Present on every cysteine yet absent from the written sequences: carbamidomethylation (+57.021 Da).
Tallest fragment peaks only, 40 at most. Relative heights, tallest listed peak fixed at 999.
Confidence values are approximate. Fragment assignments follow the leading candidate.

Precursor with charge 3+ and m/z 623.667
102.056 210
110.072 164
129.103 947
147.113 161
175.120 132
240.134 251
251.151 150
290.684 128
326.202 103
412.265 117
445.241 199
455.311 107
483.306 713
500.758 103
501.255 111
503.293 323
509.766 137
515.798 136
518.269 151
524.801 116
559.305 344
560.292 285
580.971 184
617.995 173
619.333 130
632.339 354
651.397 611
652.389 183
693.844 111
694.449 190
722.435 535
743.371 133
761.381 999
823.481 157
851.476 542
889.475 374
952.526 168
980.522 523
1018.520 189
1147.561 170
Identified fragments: 147.113 -> y1 +K, 503.293 -> y4 +ARE, 632.339 -> y5 +E, 761.381 -> y6 +E, 889.475 -> y7 +K, 445.241 -> y7²⁺, 1018.520 -> y8 +E, 509.766 -> y8²⁺, 1147.561 -> y9 +E, 693.844 -> y12²⁺ +PAA, 412.265 -> b4, 483.306 -> b5 +A, 290.684 -> b6²⁺ +P, 651.397 -> b7 +A, 326.202 -> b7²⁺, 722.435 -> b8 +A, 851.476 -> b9 +E, 980.522 -> b10 +E, 619.333 -> b12²⁺ +KE, 129.103 -> y1-H2O, 743.371 -> y6-H2O, 500.758 -> y8-H2O²⁺, 501.255 -> y8-NH3²⁺, 455.311 -> a5, 823.481 -> a9, 952.526 -> a10, 617.995 -> precursor-NH3³⁺, 240.134 -> int. AAP, 102.056 -> imm. E
Top candidate: RALAAPAAEEKEEAREK
Certainty: firm
Close rivals: none close
Modified residues: none; Monoisotopic mass: 1867.9752 Da; Backbone bonds with an ion: 11 of 16; Neutral mass: 1867.979 Da

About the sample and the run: In terms of species, the sample is from Homo sapiens. The sample: material: cell line; strain: PEO1. Proteolytic enzyme: trypsin. Peptides were fragmented with HCD.